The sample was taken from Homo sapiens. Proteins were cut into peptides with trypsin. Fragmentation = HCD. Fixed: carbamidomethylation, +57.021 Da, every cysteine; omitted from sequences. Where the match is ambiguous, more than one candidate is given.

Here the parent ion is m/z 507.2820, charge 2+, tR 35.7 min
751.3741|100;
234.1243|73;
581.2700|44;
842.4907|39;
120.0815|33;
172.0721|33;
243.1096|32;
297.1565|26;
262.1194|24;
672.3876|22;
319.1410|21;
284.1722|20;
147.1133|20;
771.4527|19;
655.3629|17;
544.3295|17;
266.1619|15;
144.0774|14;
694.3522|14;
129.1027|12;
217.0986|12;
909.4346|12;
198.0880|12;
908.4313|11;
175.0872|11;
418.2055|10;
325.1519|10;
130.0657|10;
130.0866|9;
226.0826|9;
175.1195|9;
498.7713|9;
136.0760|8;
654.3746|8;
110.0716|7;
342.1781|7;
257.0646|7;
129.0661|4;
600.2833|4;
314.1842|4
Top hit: [+43.0058]-QAVQFIHK [99%]
Molecular formula: C46H72N14O12
Error: +4.0 ppm
Measured neutral mass: 1012.549 Da
Residues whose order the peaks leave open: F5-I6
Ion assignments:
* 842.4907 = y7
* 120.0815 = imm F
* 172.0721 = b1
* 243.1096 = b2
* 672.3876 = y5
* 284.1722 = y2
* 147.1133 = y1
* 771.4527 = y6
* 655.3629 = y5-NH3
* 544.3295 = y4
* 266.1619 = y2-H2O
* 144.0774 = a1
* 129.1027 = y1-H2O
* 325.1519 = b3-NH3
* 130.0866 = y1-NH3
* 226.0826 = b2-NH3
* 498.7713 = p-NH3++
* 110.0716 = imm H
* 342.1781 = b3
* 600.2833 = b5-NH3
* 314.1842 = a3